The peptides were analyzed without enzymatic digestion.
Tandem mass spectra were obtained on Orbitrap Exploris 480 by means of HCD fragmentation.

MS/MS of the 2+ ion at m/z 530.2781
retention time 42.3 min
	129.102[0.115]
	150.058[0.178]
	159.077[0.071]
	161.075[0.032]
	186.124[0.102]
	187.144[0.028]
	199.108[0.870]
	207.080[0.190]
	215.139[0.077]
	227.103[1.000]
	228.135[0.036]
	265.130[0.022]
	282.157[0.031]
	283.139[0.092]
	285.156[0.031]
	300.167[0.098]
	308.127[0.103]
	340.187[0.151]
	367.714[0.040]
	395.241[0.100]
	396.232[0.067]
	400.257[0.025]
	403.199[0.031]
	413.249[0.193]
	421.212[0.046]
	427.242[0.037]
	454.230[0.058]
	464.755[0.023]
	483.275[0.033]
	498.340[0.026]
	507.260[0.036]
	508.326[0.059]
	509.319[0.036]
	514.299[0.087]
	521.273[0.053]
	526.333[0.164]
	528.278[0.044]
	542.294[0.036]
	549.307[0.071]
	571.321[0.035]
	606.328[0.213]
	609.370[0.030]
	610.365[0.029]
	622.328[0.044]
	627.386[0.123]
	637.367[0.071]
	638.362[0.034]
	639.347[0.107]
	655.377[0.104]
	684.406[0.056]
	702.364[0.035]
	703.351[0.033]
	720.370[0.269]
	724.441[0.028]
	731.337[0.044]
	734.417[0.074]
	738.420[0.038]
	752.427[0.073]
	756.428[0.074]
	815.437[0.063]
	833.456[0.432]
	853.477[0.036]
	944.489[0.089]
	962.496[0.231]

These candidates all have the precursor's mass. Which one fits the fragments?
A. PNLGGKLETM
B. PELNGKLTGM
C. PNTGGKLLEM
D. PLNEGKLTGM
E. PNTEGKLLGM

The answer is PELNGKLTGM, option B. Match counts for b and y ions: 2 for A, 16 for B, 2 for C, 12 for D and 5 for E.

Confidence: 0.99
Annotation: 150.06 -> y1, 159.08 -> int. TG, 186.12 -> int. GK, 187.14 -> int. LT-CO, 199.11 -> a2, 207.08 -> y2, 215.14 -> int. LT, 227.10 -> b2, 228.14 -> int. LN, 285.16 -> int. LNG, 300.17 -> int. NGK, 308.13 -> y3, 340.19 -> b3, 367.71 -> b7-H2O²⁺, 400.26 -> int. GKLT, 403.20 -> y4-H2O, 413.25 -> int. LNGK, 421.21 -> y4, 427.24 -> b8²⁺, 454.23 -> b4, 521.27 -> parent-H2O²⁺, 549.31 -> y5, 606.33 -> y6, 639.35 -> b6, 702.36 -> y7-H2O, 703.35 -> y7-NH3, 720.37 -> y7, 734.42 -> b7-H2O, 752.43 -> b7, 815.44 -> y8-H2O, 833.46 -> y8, 853.48 -> b8, 944.49 -> y9-H2O, 962.50 -> y9